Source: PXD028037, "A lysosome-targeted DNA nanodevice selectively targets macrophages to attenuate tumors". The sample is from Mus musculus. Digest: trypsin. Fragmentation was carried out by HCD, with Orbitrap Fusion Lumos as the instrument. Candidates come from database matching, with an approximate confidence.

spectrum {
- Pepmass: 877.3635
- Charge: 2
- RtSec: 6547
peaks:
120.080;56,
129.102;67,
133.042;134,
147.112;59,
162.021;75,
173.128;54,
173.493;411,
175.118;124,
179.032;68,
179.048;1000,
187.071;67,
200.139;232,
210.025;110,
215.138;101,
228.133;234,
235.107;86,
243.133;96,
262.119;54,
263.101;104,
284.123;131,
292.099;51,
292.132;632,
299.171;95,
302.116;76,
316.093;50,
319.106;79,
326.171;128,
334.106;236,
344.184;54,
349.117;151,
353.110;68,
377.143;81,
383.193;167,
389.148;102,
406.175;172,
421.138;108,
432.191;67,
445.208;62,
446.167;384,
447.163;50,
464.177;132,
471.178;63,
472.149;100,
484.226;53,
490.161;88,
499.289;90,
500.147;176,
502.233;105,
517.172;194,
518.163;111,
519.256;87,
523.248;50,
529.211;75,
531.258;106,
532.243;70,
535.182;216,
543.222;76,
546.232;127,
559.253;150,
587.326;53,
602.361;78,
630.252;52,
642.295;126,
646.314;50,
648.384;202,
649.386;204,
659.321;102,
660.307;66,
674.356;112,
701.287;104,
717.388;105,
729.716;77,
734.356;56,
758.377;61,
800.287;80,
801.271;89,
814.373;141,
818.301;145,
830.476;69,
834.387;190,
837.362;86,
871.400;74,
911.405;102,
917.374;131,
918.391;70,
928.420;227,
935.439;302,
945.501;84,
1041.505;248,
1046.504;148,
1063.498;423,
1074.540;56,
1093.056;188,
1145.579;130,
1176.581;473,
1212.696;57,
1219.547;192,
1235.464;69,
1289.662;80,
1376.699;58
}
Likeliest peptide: GEM(+15.99)SNPGEVC(+57.02)SALNLC(+57.02)
Estimated probability: 0.99
Modifications: oxidation on M3, carbamidomethylation on C10 and carbamidomethylation on C16 | Cleavages seen: 10 of 15 | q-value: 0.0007 | Protein: Prosaposin (Psap, Q61207) | Measured neutral mass: 1752.712 Da | Order not shown by the fragments: G1-E2, P6-E8, C10-A12
Interpreted peaks:
m/z 133.042: Imm-C(cam)
m/z 179.048: y1
m/z 187.071: b2
m/z 284.123: int(PGE)
m/z 292.132: y2
m/z 299.171: int(ALN)
m/z 316.093: b3-H2O
m/z 319.106: int(C(+57.02)SA)
m/z 334.106: b3
m/z 349.117: int(M(+15.99)SN)
m/z 383.193: int(PGEV)
m/z 389.148: y3-NH3
m/z 406.175: y3
m/z 421.138: b4
m/z 432.191: int(C(+57.02)SAL)
m/z 446.167: int(M(+15.99)SNP)
m/z 502.233: y4-NH3
m/z 517.172: b5-H2O
m/z 519.256: y4
m/z 535.182: b5
m/z 543.222: int(PGEVC(+57.02))
m/z 630.252: int(PGEVC(+57.02)S)
m/z 659.321: y6-H2O
m/z 660.307: y6-NH3
m/z 800.287: b8-H2O
m/z 801.271: b8-NH3
m/z 818.301: b8
m/z 837.362: y7
m/z 917.374: b9
m/z 1219.547: y11
m/z 1235.464: b12